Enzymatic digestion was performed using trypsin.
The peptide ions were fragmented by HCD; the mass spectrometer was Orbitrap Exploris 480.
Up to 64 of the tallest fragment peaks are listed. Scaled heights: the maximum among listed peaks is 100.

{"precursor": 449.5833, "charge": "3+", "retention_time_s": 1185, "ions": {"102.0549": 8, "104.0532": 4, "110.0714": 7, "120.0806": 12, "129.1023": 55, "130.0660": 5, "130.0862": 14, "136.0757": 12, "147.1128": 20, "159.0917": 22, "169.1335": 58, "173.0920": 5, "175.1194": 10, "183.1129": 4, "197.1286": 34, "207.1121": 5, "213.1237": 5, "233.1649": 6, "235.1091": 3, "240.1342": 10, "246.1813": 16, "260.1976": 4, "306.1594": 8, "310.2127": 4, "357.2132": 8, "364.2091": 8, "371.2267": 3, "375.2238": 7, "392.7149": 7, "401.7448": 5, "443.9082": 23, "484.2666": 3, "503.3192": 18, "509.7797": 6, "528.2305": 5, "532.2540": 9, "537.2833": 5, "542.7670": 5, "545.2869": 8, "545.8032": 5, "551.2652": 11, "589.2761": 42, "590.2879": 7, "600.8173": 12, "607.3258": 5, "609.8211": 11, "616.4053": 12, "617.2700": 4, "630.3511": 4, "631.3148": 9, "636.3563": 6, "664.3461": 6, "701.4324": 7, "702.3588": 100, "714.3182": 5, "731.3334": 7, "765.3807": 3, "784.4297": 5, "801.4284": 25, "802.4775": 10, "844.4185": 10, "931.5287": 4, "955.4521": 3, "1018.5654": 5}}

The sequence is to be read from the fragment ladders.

Charge 3+ and m/z 449.5833 put the neutral mass of the precursor at 1345.728 Da.

y series from the C-terminal end, starting value H2O + H+ (19.018):
y1 147.1128: +128.0950 = K
y2 246.1813: +99.0685 = V
y3 375.2238: +129.0425 = E
y4 503.3192: +128.0954 = K
y5 616.4053: +113.0861 = L/I
y6 802.4775: +186.0722 = W
y7 931.5287: +129.0512 = E
y8 1018.5654: +87.0367 = S
Beyond the last y ion, up to the whole peptide (MH+): 328.17 = an open gap

The b ladder begins at 1.007 (a proton) and is read from the N-terminus:
b 731.3334: +730.3261 = an open gap
b 844.4185: +113.0851 = L/I

Reading, N- to C-terminus: {328.17}SEWLKEVK (unresolved stretches are given as masses). L is written for L/I.

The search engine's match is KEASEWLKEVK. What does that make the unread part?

KEA weighs 328.175, for the gap of 328.17.
Its calculated mass is 1345.724 Da, and the precursor gives 1345.728.

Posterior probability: 0.99
Peak identities:
| m/z | ion |
|---|---|
| 147.1128 | y1 |
| 246.1813 | y2 |
| 375.2238 | y3 |
| 503.3192 | y4 |
| 616.4053 | y5 |
| 802.4775 | y6 |
| 401.7448 | y6^2 |
| 931.5287 | y7 |
| 1018.5654 | y8 |
| 509.7797 | y8^2 |
| 609.8211 | y10^2 |
| 731.3334 | b6 |
| 844.4185 | b7 |
| 600.8173 | b10^2 |
| 129.1023 | y1-H2O |
| 130.0862 | y1-NH3 |
| 357.2132 | y3-H2O |
| 240.1342 | b2-H2O |
| 528.2305 | b5-NH3 |
| 542.7670 | b9-NH3^2 |
| 443.9082 | parent-NH3^3 |
| 371.2267 | internal-LKE |
| 102.0549 | immonium E |
| 159.0917 | immonium W |